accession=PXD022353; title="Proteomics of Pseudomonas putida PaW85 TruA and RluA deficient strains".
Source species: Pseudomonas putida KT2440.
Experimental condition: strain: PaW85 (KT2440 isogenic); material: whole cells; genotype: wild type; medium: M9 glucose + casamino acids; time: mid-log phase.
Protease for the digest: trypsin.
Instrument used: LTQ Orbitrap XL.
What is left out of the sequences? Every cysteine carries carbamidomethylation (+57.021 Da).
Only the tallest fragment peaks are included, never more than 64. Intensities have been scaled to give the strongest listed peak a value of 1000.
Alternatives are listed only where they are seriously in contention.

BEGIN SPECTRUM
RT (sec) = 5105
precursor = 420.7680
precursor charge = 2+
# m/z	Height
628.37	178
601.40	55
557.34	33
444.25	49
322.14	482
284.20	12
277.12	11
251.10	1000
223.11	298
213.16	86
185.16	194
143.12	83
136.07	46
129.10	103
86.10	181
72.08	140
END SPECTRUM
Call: LVALTAPR - 90%
Formula: C38H69N11O10
Explained intensity: 30%
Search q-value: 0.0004
Protein: DUF1513 domain-containing protein (PP_0908, Q88PE2)
Position in protein: 287-294
Measured neutral mass: 839.521 Da
Order not fixed by the main ion series: L1-V2, T5-R8
Explained peaks:
imm V 72.08
imm L/I 86.10
a2 185.16
b2 213.16
b3 284.20
y4 444.25
y5 557.34
y6 628.37